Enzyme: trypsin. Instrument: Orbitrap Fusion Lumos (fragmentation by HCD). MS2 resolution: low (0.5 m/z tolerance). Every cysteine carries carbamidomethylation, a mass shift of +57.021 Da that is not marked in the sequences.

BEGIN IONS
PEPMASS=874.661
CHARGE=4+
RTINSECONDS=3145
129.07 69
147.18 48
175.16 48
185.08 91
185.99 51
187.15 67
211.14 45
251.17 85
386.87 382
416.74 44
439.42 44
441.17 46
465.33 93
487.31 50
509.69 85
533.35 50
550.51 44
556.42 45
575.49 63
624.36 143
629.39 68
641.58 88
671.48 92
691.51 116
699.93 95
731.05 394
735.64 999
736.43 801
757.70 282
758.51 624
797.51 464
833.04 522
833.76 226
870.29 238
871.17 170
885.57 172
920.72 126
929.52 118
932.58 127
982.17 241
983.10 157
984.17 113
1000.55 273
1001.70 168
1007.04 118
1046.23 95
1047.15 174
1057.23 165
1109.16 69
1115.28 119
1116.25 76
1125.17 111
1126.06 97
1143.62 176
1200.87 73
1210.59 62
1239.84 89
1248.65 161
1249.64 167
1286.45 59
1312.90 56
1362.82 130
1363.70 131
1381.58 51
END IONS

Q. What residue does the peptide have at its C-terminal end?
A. That is arginine (R).

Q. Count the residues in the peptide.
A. 33 amino acid residues.

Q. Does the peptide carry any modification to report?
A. None to report.

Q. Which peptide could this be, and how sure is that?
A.
1. VRSMVEGLGAPLGHEGEEGEVDNDMDSPGSLRR, 99%

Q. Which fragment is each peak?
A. 175.16: y1; 386.87: y7++; 465.33: b9++; 509.69: y9++; 556.42: b5-NH3; 624.36: y11++; 758.51: b15-H2O++; 833.04: y23+++; 929.52: b9; 982.17: y18++; 1000.55: b10; 1001.70: b10 isotope; 1115.28: y20++; 1125.17: b22++; 1143.62: y21++; 1210.59: b12; 1239.84: b24++ or y23-H2O++; 1248.65: y23++; 1249.64: b13-H2O; 1312.90: y25++; 1362.82: b26++ or y12

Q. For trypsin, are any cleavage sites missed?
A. 2 missed, following R2 and R32.

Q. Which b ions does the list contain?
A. b9, b10, b12 and b22.

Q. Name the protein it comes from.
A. Rho guanine nucleotide exchange factor 26 (Arhgef26, D3YYY8), residues 276 to 308.

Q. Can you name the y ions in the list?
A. y1, y7, y9, y11, y18, y20, y21, y23 and y25.